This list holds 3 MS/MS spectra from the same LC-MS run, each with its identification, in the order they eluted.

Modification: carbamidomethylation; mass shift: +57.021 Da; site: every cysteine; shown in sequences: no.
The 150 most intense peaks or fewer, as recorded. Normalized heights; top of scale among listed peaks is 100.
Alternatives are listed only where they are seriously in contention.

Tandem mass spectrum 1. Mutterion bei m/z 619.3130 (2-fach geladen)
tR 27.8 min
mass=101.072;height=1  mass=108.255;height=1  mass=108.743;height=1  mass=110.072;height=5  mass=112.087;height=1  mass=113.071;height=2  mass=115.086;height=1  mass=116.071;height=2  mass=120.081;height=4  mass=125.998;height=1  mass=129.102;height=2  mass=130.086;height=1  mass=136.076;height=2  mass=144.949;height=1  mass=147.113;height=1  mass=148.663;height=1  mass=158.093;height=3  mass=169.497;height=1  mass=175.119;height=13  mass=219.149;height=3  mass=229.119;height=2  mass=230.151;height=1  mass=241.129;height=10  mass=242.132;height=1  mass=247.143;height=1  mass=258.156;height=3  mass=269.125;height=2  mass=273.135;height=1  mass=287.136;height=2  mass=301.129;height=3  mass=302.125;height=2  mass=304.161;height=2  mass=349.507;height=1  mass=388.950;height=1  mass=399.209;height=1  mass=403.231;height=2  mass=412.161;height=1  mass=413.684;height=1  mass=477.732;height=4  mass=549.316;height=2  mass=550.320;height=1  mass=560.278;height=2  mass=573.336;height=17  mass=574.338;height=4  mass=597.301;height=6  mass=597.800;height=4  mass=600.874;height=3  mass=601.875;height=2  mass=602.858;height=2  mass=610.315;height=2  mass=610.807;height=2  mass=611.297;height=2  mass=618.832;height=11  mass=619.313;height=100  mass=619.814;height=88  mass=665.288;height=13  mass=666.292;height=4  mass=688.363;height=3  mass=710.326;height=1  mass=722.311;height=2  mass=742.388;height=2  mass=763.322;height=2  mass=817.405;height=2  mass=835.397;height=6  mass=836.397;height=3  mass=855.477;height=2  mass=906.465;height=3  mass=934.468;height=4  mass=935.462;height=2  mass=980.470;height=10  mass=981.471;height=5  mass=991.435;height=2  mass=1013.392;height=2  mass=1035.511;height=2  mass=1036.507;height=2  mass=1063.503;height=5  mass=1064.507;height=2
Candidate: TRYEDGLVER [confident, 99%]
Peaks accounted for: imm(R-NH3) 112.087, imm(Y) 136.076, y1-NH3 158.093, y1 175.119, internal VE 229.119, b2-NH3 241.129, b2-NH3 M+1 242.132, b2 258.156, y2-NH3 287.136, y2 304.161, y3 403.231, y9-NH3²⁺ 560.278, y5 573.336, y5 M+1 574.338, parent²⁺ 619.313, parent²⁺ M+1 619.814, b5 665.288, b5 M+1 666.292, y6 688.363, b6 722.311, y7 817.405, b7 835.397, b7 M+1 836.397, a8 906.465, b8 934.468, y8 980.470, y8 M+1 981.471, a9 1035.511, a9 M+1 1036.507, b9 1063.503, b9 M+1 1064.507

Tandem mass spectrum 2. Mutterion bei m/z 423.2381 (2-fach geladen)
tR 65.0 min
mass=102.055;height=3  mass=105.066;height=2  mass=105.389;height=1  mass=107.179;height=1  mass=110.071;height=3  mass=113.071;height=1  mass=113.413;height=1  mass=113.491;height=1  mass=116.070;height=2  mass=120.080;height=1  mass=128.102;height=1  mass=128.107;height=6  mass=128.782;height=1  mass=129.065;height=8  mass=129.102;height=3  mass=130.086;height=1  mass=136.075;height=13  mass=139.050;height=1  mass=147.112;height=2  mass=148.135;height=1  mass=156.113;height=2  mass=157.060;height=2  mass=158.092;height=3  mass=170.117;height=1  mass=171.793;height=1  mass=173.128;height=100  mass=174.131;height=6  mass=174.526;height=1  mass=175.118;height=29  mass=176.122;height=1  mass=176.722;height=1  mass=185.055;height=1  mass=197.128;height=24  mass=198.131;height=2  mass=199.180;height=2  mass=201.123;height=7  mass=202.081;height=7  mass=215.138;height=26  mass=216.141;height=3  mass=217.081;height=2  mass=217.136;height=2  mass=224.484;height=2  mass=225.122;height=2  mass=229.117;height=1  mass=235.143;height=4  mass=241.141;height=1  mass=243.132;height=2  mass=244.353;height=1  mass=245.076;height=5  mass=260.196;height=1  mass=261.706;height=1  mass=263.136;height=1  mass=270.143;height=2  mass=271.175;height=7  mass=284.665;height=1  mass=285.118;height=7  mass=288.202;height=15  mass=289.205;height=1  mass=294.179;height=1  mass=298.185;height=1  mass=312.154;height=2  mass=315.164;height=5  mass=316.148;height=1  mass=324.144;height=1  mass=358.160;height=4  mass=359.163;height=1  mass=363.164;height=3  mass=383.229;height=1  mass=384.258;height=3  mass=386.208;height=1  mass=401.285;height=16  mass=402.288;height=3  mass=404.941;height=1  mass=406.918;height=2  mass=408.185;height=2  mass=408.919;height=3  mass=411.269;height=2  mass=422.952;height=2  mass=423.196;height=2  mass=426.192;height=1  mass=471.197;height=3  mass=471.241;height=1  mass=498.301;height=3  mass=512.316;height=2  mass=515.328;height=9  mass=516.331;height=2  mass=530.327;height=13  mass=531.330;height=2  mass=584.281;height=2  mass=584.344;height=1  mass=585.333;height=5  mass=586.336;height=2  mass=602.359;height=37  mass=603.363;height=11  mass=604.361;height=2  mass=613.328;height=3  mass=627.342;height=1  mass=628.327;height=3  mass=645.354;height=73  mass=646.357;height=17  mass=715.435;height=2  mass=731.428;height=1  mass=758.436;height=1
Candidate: SIDELLR [confident, 99%]
Peaks accounted for: imm(E) 102.055, y1-NH3 158.092, a2 173.128, a2 M+1 174.131, y1 175.118, y1 M+1 176.122, b2 201.123, internal EL-CO 215.138, internal EL-CO M+1 216.141, internal DE-CO 217.081, internal EL-H2O 225.122, internal ID 229.117, internal EL 243.132, internal DE 245.076, y2-NH3 271.175, y2 288.202, y2 M+1 289.205, b3 316.148, internal IDE 358.160, internal IDE M+1 359.163, y3-NH3 384.258, y3 401.285, y3 M+1 402.288, internal IDEL 471.241, y4-H2O 512.316, y4 530.327, y4 M+1 531.330, y5-H2O 627.342, y5-NH3 628.327, y5 645.354, y5 M+1 646.357, y6 758.436

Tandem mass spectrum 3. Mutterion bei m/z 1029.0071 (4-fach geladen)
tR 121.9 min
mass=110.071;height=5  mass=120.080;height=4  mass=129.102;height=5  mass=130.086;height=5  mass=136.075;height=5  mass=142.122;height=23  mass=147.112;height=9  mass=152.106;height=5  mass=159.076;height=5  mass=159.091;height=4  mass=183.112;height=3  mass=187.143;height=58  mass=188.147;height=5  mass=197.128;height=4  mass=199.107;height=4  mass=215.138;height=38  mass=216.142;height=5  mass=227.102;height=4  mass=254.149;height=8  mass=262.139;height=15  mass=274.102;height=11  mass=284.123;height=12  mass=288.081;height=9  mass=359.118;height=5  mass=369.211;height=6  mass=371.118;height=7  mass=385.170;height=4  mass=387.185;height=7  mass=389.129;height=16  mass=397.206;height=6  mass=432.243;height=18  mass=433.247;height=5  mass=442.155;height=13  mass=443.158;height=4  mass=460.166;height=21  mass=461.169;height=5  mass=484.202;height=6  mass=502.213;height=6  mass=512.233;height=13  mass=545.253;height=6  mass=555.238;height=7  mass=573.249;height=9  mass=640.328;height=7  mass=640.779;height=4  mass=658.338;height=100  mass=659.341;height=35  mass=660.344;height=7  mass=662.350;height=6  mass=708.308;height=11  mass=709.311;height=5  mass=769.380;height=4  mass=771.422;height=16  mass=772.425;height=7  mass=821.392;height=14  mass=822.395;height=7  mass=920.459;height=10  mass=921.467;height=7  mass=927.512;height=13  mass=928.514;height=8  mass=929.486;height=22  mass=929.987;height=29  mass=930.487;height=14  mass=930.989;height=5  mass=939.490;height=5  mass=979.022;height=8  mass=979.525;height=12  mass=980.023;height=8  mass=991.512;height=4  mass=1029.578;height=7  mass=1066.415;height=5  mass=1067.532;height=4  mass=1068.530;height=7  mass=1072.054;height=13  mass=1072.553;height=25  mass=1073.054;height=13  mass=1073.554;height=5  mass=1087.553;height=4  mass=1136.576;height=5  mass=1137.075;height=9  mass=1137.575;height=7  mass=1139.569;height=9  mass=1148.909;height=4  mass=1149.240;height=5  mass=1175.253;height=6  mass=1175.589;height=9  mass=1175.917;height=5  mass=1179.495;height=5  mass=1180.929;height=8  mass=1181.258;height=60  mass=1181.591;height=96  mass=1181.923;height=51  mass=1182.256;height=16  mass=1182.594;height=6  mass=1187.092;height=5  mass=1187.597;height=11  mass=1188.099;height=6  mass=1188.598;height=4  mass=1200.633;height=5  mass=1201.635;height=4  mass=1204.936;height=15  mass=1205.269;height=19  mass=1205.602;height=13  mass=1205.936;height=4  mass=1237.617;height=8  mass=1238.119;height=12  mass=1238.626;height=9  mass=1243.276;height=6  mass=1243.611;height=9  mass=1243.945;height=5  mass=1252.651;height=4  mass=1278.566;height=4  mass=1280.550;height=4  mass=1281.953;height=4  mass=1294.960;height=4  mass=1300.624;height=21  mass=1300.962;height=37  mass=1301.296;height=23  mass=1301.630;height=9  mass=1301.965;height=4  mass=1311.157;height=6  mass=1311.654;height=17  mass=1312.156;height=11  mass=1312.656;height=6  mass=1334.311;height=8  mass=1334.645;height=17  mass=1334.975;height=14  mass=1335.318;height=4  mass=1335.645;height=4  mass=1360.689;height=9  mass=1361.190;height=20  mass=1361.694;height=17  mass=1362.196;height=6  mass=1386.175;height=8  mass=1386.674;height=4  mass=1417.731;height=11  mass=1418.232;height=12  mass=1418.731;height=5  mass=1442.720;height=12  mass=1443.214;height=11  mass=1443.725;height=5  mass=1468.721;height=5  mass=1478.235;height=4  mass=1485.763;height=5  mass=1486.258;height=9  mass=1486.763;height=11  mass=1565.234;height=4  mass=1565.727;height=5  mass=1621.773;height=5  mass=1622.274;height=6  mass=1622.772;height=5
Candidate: ITGDDAPGETWHIVFTTEGEVPYREGQSIGVIPEGIDK [confident, 99%]
Peaks accounted for: imm(H) 110.071, imm(F) 120.080, y1-H2O 129.102, y1-NH3 130.086, imm(Y) 136.075, y1 147.112, internal TG 159.076, imm(W) 159.091, a2 187.143, a2 M+1 188.147, b2-H2O 197.128, internal PE-CO 199.107, b2 215.138, b2 M+1 216.142, internal PE 227.102, b3-H2O 254.149, y2 262.139, internal TGD 274.102, internal DAP 284.123, internal GDD 288.081, internal GDDA 359.118, internal PGET 385.170, b4 387.185, internal TGDD 389.129, internal IPEG 397.206, y4 432.243, y4 M+1 433.247, b5-H2O 484.202, b5 502.213, internal PEGID 512.233, a6 545.253, b6-H2O 555.238, b6 573.249, y6-H2O 640.328, b12²⁺ 640.779, y6 658.338, y6 M+1 659.341, y6 M+2 660.344, internal PGETWH 708.308, internal PGETWH M+1 709.311, y7 771.422, y7 M+1 772.425, y9 927.512, y9 M+1 928.514, y17²⁺ 929.486, y17²⁺ M+1 929.987, y17²⁺ M+2 930.487, y17²⁺ M+3 930.989, y18²⁺ 979.022, y18²⁺ M+1 979.525, y18²⁺ M+2 980.023, y20²⁺ 1072.054, y20²⁺ M+1 1072.553, y20²⁺ M+2 1073.054, y20²⁺ M+3 1073.554, y21²⁺ 1136.576, y21²⁺ M+1 1137.075, y21²⁺ M+2 1137.575, y32³⁺ 1180.929, y22²⁺ 1187.092, y22²⁺ M+1 1187.597, y22²⁺ M+2 1188.099, y22²⁺ M+3 1188.598, y23²⁺ 1237.617, y23²⁺ M+1 1238.119, y23²⁺ M+2 1238.626, b12 1280.550, y24²⁺ 1311.157, y24²⁺ M+1 1311.654, y24²⁺ M+2 1312.156, y24²⁺ M+3 1312.656, y25²⁺ 1360.689, y25²⁺ M+1 1361.190, y25²⁺ M+2 1361.694, y25²⁺ M+3 1362.196, y27²⁺ 1485.763, y27²⁺ M+1 1486.258, y27²⁺ M+2 1486.763, b15-H2O 1621.773, b15-H2O M+1 1622.772

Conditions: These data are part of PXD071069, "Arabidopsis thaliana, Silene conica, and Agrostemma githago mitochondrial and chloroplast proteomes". The study asks how loss of mitochondrial tRNA and ribosomal protein genes has reshaped the mitochondrial translation machinery, by comparing proteomes of purified mitochondria, purified chloroplasts and total leaf tissue across flowering plants with different mitochondrial gene content. Two biological replicates were taken per species and sample type. This subset holds the Arabidopsis thaliana purified chloroplast replicates. Sample conditions: organism: Arabidopsis thaliana; strain: Col-0; material: purified chloroplasts from rosette leaves; time: about 9 weeks after sowing; medium: potting mix, short day (10 h light); extract: PreOmics iST lysis, S-trap tryptic digest. The enzyme used for digestion was trypsin. Instrument used: Q Exactive HF. Fragmentation used: HCD.